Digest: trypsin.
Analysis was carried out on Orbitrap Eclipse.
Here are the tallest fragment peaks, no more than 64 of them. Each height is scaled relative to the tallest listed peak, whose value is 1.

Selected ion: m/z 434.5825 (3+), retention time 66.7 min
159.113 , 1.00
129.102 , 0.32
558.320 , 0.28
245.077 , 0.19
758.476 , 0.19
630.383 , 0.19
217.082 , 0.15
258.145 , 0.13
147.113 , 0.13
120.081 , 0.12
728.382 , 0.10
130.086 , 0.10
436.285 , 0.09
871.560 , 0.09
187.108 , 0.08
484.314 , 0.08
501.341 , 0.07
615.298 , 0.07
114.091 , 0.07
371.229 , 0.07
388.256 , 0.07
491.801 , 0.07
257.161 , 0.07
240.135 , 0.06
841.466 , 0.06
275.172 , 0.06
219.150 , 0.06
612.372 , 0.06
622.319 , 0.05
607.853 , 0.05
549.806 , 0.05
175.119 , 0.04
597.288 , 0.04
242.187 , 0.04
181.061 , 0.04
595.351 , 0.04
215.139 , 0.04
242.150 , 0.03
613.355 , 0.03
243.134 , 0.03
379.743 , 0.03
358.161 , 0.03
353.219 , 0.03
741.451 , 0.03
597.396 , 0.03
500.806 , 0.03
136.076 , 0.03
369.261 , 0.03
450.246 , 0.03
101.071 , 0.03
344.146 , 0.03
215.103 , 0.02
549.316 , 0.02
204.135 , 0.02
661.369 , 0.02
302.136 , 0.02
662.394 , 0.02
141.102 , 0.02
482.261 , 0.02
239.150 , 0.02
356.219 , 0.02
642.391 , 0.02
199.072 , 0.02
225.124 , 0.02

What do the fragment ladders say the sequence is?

Given a precursor m/z of 434.5825 and a charge of 3+, the neutral mass equals 1300.726 Da.

Series: y; read from: C-terminus; start: water plus a proton (19.018):
y1 147.113: +128.095 = K
y2 275.172: +128.059 = Q
y3 388.256: +113.084 = L/I
y4 501.341: +113.085 = L/I
y5 630.383: +129.042 = E
y6 758.476: +128.093 = K
y7 871.560: +113.084 = L/I
The last y ion falls 430.17 short of MH+, which corresponds to an unresolved gap

b series, reading in from the N-terminus, initial value a proton (1.007):
b2 187.108: +186.101 = a mass that would fit S + V
b3 302.136: +115.028 = D

Across the two ladders, b 302.136 to the complement of y 871.560: 129.04 = E

Putting the steps together: <gap 186.101>DELKELLQK. This is not a full sequence. L is written for L/I.

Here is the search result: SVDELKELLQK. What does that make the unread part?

186.101 Da is SV, whose residues add up to 186.100.
Its calculated mass is 1300.724 Da, and the precursor gives 1300.726.

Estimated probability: 99%
Peak assignments: 147.11 -> y1; 275.17 -> y2; 388.26 -> y3; 501.34 -> y4; 630.38 -> y5; 758.48 -> y6; 379.74 -> y6^2; 871.56 -> y7; 436.29 -> y7^2; 500.81 -> y8^2; 558.32 -> y9^2; 607.85 -> y10^2; 187.11 -> b2; 302.14 -> b3; 129.10 -> y1-H2O; 130.09 -> y1-NH3; 257.16 -> y2-H2O; 258.15 -> y2-NH3; 371.23 -> y3-NH3; 484.31 -> y4-NH3; 612.37 -> y5-H2O; 613.36 -> y5-NH3; 741.45 -> y6-NH3; 491.80 -> y8-H2O^2; 549.32 -> y9-H2O^2; 549.81 -> y9-NH3^2; 159.11 -> a2; 215.10 -> int. VD; 215.14 -> int. EL-CO; 217.08 -> int. DE-CO; 225.12 -> int. EL-H2O; 242.15 -> int. LQ; 242.19 -> int. LK; 243.13 -> int. EL; 245.08 -> int. DE; 344.15 -> int. VDE; 356.22 -> int. ELL; 358.16 -> int. DEL; 101.07 -> Q immonium